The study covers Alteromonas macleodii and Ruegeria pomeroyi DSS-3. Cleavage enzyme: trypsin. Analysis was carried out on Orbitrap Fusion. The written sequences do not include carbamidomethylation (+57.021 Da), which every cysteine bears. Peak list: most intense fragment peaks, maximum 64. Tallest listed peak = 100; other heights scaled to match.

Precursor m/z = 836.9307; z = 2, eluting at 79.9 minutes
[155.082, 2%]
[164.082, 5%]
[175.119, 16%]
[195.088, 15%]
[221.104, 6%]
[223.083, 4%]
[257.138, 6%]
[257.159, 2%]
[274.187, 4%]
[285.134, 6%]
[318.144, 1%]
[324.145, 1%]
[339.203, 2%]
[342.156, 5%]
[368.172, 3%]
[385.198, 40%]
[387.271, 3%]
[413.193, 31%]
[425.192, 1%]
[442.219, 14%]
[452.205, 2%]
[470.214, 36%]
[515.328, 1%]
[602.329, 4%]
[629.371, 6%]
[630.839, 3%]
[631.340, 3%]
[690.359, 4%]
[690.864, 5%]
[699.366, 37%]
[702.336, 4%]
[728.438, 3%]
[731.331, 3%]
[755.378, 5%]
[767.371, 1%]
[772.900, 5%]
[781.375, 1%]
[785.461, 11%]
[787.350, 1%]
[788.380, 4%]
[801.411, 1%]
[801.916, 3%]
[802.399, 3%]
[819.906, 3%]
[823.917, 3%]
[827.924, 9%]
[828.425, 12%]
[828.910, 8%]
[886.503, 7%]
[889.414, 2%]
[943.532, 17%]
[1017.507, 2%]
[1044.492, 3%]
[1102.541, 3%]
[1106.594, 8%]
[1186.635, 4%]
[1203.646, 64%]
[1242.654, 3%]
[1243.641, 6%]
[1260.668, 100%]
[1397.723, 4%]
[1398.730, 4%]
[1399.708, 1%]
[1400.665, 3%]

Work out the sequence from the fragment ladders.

The neutral mass of the precursor (m/z 836.9307, 2+) is 1671.847 Da.

For the y series, read from the C-terminus and start from water plus a proton (19.018):
y1 175.119: +156.101 = R
y2 274.187: +99.068 = V
y3 387.271: +113.084 = L/I
y4 515.328: +128.057 = Q
y5 629.371: +114.043 = N
y6 728.438: +99.067 = V
y7 785.461: +57.023 = G
y8 886.503: +101.042 = T
y9 943.532: +57.029 = G
y10 1106.594: +163.062 = Y
y11 1203.646: +97.052 = P
y12 1260.668: +57.022 = G
y13 1397.723: +137.055 = H
The gap from the last y ion to the whole peptide (MH+) is 275.13, which corresponds to possibly F + Q, or K + M(+15.99) (order not shown)

b ions: N-terminus first, starting mass one proton (1.007):
b? 413.193: +412.186 = a gap, not read here
b? 470.214: +57.021 = G
b? 787.350: +317.136 = possibly M + W (order not shown)
b? 1044.492: +257.142 = possibly E + K, or R + T (order not shown)

That gives [275.13 Da]HGPYGTGVNQLVR; these steps do not settle the rest. Mass does not tell L from I, so L stands for either.

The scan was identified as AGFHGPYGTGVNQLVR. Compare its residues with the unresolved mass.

275.13: AGF, 275.127 by calculation
Its calculated mass is 1671.848 Da, and the precursor gives 1671.847.

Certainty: 0.99
Fragment matches: 175.119: y1, 274.187: y2, 387.271: y3, 515.328: y4, 629.371: y5, 728.438: y6, 785.461: y7, 886.503: y8, 943.532: y9, 1106.594: y10, 1203.646: y11, 602.329: y11 2+, 1260.668: y12, 630.839: y12 2+, 1397.723: y13, 699.366: y13 2+, 772.900: y14 2+, 801.411: y15 2+, 413.193: b4, 470.214: b5, 787.350: b8, 1044.492: b11, 257.159: y2-NH3, 1242.654: y12-H2O, 1243.641: y12-NH3, 690.359: y13-H2O 2+, 452.205: b5-H2O, 385.198: a4, 442.219: a5, 827.924: parent-H2O 2+, 155.082: internal GP, 195.088: internal HG, 257.138: internal FH-CO, 285.134: internal FH, 318.144: internal GPY, 342.156: internal GFH, 631.340: y12 2+ 13C, 690.864: y13-H2O 2+ 13C, 828.425: parent-H2O 2+ 13C, 1398.730: y13 13C